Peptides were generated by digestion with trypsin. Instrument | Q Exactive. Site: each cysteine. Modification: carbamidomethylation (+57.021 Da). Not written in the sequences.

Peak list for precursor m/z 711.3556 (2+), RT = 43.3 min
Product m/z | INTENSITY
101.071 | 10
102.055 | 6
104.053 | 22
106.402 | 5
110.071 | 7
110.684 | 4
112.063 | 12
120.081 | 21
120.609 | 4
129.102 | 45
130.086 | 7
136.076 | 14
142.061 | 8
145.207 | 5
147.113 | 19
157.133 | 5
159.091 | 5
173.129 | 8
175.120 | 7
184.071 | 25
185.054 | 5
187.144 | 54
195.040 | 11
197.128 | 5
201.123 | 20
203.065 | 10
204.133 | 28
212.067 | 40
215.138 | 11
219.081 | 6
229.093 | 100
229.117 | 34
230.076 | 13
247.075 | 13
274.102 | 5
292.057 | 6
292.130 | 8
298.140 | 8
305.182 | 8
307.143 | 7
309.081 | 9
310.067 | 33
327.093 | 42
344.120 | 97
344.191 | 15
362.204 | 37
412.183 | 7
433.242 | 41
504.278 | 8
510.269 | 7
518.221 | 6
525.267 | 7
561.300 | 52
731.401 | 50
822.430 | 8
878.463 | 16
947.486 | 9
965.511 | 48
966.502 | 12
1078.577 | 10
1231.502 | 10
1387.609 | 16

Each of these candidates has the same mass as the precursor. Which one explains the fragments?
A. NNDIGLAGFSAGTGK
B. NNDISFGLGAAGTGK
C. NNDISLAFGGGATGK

Pick B, NNDISFGLGAAGTGK. Ion types: b and y; matched: 9 for A, 13 for B and 9 for C.

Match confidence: 99%
Annotated peaks: {"147.113": "y1 +K", "204.133": "y2 +G", "305.182": "y3 +T", "362.204": "y4 +G", "433.242": "y5 +A", "504.278": "y6 +A", "561.300": "y7 +G", "731.401": "y9 +GL", "878.463": "y10 +F", "965.511": "y11 +S", "1078.577": "y12 +I", "229.093": "b2 +NN", "344.120": "b3 +D", "129.102": "y1-H2O", "130.086": "y1-NH3", "344.191": "y4-H2O", "947.486": "y11-H2O", "212.067": "b2-NH3", "327.093": "b3-NH3", "173.129": "internal-IS-CO", "201.123": "internal-IS", "229.117": "internal-DI", "230.076": "internal-ND", "292.130": "internal-SFG", "120.081": "imm F"}